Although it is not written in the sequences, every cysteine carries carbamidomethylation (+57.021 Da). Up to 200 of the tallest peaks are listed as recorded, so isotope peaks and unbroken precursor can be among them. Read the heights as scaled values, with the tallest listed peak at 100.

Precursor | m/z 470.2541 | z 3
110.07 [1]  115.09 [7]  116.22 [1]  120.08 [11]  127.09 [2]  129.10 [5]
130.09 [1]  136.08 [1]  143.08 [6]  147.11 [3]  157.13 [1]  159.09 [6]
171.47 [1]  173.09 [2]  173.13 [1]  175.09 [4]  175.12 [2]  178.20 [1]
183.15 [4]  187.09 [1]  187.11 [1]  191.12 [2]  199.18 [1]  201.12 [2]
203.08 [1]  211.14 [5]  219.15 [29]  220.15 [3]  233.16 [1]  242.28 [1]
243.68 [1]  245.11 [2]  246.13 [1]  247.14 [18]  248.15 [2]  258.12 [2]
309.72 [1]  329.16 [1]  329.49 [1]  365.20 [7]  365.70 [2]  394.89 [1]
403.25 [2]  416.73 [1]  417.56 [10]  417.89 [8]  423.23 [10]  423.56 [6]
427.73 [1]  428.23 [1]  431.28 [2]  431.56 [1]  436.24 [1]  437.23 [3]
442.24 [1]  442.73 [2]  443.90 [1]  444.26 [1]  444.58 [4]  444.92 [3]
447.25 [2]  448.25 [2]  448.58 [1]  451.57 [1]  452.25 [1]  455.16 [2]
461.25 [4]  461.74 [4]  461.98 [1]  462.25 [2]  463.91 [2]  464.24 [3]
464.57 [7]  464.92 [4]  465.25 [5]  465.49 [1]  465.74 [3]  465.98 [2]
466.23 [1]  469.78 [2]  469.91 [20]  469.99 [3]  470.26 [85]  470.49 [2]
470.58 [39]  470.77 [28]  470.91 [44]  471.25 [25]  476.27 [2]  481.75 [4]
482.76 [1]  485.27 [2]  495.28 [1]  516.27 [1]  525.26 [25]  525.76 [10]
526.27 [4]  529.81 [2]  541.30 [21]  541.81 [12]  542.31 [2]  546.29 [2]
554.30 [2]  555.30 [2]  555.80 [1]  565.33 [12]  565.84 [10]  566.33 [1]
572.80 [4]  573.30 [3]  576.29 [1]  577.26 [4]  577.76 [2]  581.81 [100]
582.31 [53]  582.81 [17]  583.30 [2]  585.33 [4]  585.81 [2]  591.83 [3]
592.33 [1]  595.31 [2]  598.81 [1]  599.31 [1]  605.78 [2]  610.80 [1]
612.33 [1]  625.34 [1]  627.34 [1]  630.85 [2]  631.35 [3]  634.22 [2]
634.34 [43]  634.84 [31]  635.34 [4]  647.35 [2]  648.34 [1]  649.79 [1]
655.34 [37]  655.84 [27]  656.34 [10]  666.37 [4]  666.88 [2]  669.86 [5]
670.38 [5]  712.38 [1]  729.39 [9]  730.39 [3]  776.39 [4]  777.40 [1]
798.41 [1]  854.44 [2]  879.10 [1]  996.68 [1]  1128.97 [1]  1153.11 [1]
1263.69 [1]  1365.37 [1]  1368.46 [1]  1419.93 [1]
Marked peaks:
ion	m/z
F immonium	120.08
y_1-H2O+	129.10
y_1-NH3+	130.09
y_1+	147.11
int LS-CO	173.13
int SV	187.11
int LS	201.12
a_2+	219.15
a_2+ isotope	220.15
b_2+	247.14
b_2+ isotope	248.15
y_3+	431.28
y_11+++	437.23
precursor-NH3+++	464.57
y_8++	481.75
y_9++	525.26
y_9++ isotope	525.76
y_9++ 2nd isotope	526.27
y_4+	546.29
y_10-H2O++	572.80
y_10++	581.81
y_10++ isotope	582.31
y_10++ 2nd isotope	582.81
y_5+	647.35
y_11++	655.34
y_11++ isotope	655.84
y_11++ 2nd isotope	656.34
y_6+	776.39
y_6+ isotope	777.40
Interpretation: VFLSSVETDQRK
Probability correct: 0.99
Modified residues: none | Chemical formula: C61H101N17O21 | Monoisotopic mass: 1407.7358 Da | Precursor mass error: +3.3 ppm | Neutral mass: 1407.740 Da

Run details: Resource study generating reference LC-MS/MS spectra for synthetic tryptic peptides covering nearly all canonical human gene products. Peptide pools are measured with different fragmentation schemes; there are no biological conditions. Recorded for this sample: run type: standard. Fragmentation was carried out by HCD. Sample: chemically synthesised peptides.